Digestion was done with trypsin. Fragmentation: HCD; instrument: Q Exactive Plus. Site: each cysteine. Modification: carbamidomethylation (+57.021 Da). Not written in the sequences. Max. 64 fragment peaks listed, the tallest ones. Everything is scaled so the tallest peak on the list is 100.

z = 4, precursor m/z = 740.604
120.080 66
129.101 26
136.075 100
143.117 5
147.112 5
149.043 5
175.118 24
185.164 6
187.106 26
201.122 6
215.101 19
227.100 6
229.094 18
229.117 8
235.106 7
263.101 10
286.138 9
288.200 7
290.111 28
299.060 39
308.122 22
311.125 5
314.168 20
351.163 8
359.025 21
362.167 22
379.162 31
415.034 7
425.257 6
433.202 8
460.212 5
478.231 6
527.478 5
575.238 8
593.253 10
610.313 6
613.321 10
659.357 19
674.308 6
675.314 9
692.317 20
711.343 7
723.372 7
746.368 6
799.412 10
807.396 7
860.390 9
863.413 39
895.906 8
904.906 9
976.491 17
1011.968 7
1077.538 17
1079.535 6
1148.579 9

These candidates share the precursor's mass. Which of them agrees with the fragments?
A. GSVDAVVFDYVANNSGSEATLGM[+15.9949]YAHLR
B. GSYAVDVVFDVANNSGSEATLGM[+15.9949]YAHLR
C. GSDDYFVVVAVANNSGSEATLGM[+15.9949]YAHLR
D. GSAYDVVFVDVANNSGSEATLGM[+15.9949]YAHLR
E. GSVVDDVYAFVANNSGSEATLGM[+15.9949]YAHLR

Result: B, GSYAVDVVFDVANNSGSEATLGM[+15.9949]YAHLR.

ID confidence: 99%
Assigned peaks: 175.118 -> y1, 288.200 -> y2, 425.257 -> y3, 659.357 -> y5, 863.413 -> y7, 976.491 -> y8, 1077.538 -> y9, 1148.579 -> y10, 711.343 -> y13++, 308.122 -> b3, 379.162 -> b4, 478.231 -> b5, 593.253 -> b6, 692.317 -> b7, 799.412 -> y7-CH4SO, 860.390 -> y16-NH3++, 895.906 -> y17-NH3++, 290.111 -> b3-H2O, 460.212 -> b5-H2O, 575.238 -> b6-H2O, 674.308 -> b7-H2O, 351.163 -> a4, 187.106 -> VD-CO internal, 215.101 -> VD internal, 235.106 -> YA internal, 263.101 -> FD internal, 286.138 -> AVD internal, 314.168 -> VDV internal, 362.167 -> VFD internal, 433.202 -> FDVA internal, 120.080 -> Imm-F, 136.075 -> Imm-Y